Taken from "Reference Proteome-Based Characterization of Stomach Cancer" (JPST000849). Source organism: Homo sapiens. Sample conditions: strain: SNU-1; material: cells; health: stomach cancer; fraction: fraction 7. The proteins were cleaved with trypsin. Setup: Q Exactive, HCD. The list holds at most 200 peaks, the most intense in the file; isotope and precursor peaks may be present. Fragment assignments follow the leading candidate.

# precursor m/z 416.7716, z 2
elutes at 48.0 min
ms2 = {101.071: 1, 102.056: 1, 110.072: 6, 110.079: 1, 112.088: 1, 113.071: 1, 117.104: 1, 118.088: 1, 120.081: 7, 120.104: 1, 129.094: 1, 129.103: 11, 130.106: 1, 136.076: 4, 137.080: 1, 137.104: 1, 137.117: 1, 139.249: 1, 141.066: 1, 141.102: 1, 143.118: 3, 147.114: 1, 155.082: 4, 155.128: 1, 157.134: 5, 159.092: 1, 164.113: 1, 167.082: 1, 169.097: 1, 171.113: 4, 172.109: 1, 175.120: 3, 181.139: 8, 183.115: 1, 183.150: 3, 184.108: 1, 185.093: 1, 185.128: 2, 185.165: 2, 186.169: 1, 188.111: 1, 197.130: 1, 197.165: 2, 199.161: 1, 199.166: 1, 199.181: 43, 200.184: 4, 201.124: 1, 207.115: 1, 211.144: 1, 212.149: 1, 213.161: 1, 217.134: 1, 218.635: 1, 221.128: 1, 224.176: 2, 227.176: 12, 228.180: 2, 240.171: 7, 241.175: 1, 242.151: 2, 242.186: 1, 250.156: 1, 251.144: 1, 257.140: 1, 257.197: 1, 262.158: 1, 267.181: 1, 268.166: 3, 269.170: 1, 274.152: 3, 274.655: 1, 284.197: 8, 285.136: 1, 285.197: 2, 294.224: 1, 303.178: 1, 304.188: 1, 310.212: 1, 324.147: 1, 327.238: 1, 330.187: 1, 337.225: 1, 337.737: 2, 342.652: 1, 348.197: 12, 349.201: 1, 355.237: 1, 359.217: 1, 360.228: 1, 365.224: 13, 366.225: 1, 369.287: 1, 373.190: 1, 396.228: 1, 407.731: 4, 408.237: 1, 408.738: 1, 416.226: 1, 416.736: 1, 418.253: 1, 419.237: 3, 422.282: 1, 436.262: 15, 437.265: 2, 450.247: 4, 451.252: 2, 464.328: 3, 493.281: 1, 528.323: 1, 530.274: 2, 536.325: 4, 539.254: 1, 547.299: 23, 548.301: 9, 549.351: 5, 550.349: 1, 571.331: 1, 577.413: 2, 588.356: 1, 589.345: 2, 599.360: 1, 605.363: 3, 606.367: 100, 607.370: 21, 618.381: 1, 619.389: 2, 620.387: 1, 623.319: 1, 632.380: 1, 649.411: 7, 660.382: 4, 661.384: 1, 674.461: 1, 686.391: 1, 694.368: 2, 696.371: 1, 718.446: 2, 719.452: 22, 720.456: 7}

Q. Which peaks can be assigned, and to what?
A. 181.139 y1, 365.224 y3, 436.262 y4, 218.635 y4^2, 549.351 y5, 606.367 y6, 719.452 y7, 360.228 y7^2, 227.176 b2, 284.197 b3, 164.113 y1-NH3, 251.144 y2-NH3, 348.197 y3-NH3, 418.253 y4-H2O, 419.237 y4-NH3, 588.356 y6-H2O, 589.345 y6-NH3, 199.181 a2, 141.102 int(AP-CO), 143.118 int(LG-CO), 157.134 int(LA-CO), 167.082 int(PS-H2O), 169.097 int(AP), 171.113 int(LG), 185.093 int(PS), 185.128 int(LA), 242.151 int(GLA), 355.237 int(LGLA), 200.184 a2+i, 228.180 b2+i, 285.197 b3+i, 349.201 y3-NH3+i, 366.225 y3+i, 437.265 y4+i, 550.349 y5+i, 607.370 y6+i, 720.456 y7+i

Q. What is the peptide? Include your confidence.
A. {"ILGLAPSR[Label:13C(6)]": 0.99}